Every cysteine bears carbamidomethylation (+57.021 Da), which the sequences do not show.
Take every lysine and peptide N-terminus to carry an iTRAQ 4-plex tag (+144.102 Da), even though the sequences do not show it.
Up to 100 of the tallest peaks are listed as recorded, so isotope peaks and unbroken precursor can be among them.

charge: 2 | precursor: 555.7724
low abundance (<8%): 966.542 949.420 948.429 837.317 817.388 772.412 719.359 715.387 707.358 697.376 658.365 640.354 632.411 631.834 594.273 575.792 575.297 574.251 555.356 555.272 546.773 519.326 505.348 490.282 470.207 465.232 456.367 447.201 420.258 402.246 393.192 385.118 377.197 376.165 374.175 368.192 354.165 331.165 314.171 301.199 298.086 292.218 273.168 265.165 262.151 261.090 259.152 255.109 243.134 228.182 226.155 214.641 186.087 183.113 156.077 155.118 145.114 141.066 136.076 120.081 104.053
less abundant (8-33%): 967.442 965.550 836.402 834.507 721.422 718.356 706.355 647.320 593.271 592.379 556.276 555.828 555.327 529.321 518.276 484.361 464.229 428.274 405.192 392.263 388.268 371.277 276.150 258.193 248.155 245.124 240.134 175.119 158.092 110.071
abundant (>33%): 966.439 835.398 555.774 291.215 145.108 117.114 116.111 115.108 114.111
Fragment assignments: 175.119 [y(1)], 262.151 [y(2)], 393.192 [y(3)], 464.229 [y(4)], 593.271 [y(5)], 706.355 [y(6)], 835.398 [y(7)], 276.150 [b(1)], 405.192 [b(2)], 518.276 [b(3)], 647.320 [b(4)], 718.356 [b(5)], 158.092 [y(1)-NH3], 245.124 [y(2)-NH3], 376.165 [y(3)-NH3], 447.201 [y(4)-NH3], 817.388 [y(7)-H2O], 248.155 [a(1)], 377.197 [a(2)], 490.282 [a(3)], 546.773 [parent-H2O++], 555.774 [parent++], 314.171 [internal-LEA], 104.053 [immonium M], 145.108 [whole tag], 114.111 [reporter ion], 115.108 [reporter ion], 116.111 [reporter ion], 117.114 [reporter ion], 465.232 [y(4) M+1], 556.276 [parent++ M+1], 594.273 [y(5) M+1], 707.358 [y(6) M+1], 719.359 [b(5) M+1], 836.402 [y(7) M+1]
Matches: {"MELEAMSR": "99%"}
Molecular formula: C42[13C]3H79N12[15N]O15S2
Calculated monoisotopic mass: 1109.5331 Da
Precursor mass error: -2.6 ppm
Share of listed intensity explained: 56%
Bonds covered: 7 of 7
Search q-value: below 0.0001
Source protein: Dolichyl-diphosphooligosaccharide--protein glycosyltransferase subunit TMEM258 (Tmem258, P61166)
Taxon: Mus musculus
Measured neutral mass: 1109.530 Da
Order not fixed by the main ion series: none

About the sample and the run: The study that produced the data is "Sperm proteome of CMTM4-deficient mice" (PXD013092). Taxonomy: Mus musculus. Enzyme: trypsin. These spectra were measured on Q Exactive.